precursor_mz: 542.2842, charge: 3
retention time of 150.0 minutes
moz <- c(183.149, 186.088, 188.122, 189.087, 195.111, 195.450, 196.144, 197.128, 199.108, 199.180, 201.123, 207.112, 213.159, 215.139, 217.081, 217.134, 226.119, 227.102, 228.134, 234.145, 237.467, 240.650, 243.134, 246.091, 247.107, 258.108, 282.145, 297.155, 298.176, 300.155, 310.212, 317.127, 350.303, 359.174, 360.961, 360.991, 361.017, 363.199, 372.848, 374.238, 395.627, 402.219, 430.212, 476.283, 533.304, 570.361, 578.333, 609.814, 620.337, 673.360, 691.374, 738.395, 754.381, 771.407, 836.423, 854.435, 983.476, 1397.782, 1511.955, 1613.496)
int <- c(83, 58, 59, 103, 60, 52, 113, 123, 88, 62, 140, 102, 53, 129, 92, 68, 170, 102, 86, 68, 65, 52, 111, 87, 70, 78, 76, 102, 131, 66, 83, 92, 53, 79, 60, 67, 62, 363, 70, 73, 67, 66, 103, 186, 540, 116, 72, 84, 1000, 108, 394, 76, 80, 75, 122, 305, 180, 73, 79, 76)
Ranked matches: {"VAMNLLEYASGISTR": "99%"}
PTMs: none
Theoretical neutral mass: 1623.8290 Da
Mass error: +1.1 ppm
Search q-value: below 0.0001
Source protein: Putative pyrophosphorylase ModD (modD, Q8KF78)
Protein positions: 96-110
Measured neutral mass: 1623.831 Da
Residues the ladder does not order: V1-L6, S13-R15
Peak annotations:
int. ST	189.087
int. IS	201.123
int. LE-CO	215.139
int. NL	228.134
int. LE	243.134
int. MN	246.091
int. AMN	317.127
int. MNL	359.174
y3	363.199
int. AMNL	430.212
y4	476.283
y5	533.304
y6	620.337
y7-H2O	673.360
y7	691.374
b7-NH3	754.381
b7	771.407
y8-H2O	836.423
y8	854.435
y9	983.476

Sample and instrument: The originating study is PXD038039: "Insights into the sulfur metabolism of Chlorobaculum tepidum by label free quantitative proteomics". The biological material was derived from Chlorobaculum tepidum TLS. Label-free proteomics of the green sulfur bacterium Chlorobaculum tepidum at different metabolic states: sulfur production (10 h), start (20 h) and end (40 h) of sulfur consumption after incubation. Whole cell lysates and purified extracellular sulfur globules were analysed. Sample details: material: whole cell lysate; time: 20 hours post incubation. For digestion, trypsin was used. Fragmentation technique: HCD.